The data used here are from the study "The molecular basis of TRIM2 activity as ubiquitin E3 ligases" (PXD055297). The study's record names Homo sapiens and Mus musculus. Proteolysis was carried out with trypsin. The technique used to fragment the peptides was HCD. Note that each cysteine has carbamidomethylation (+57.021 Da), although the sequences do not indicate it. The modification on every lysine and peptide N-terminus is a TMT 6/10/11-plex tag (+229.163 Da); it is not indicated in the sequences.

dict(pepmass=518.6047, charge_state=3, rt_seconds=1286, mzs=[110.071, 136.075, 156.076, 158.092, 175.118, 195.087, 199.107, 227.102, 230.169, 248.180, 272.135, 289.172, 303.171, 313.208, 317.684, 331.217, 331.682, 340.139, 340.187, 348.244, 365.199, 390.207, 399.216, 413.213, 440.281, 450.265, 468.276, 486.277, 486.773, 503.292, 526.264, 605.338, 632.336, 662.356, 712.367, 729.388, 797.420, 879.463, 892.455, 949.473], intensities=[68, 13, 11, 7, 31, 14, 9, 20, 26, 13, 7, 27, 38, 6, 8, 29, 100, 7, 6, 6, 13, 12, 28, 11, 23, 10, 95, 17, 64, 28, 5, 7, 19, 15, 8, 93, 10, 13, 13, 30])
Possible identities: {"THHGYPELTNR": "99%"}
Calculated mass: 1552.7949 Da
Mass error: -1.7 ppm
Matched intensity: 78%
Backbone bonds with an ion: 9 of 10
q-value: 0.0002
Source protein: Receptor for retinol uptake STRA6 (Stra6, O70491)
Residues: 498-508
Protein's organism: Mus musculus
Stretches of unproven order: T9-N10
Matched peaks: 110.071 (immonium H) | 136.075 (immonium Y) | 158.092 (y1-NH3) | 175.118 (y1) | 195.087 (int. HG) | 199.107 (int. PE-CO) | 227.102 (int. PE) | 230.169 (whole tag) | 272.135 (y2-NH3) | 303.171 (b3(2+)) | 331.217 (b1) | 331.682 (b4(2+)) | 340.187 (int. PEL) | 365.199 (y6(2+)) | 390.207 (y3) | 413.213 (b5(2+)) | 440.281 (a2) | 450.265 (b2-H2O) | 468.276 (b2) | 503.292 (y4) | 526.264 (b7(2+)) | 605.338 (b3) | 632.336 (y5) | 662.356 (b4) | 712.367 (y6-NH3) | 729.388 (y6) | 892.455 (y7) | 949.473 (y8)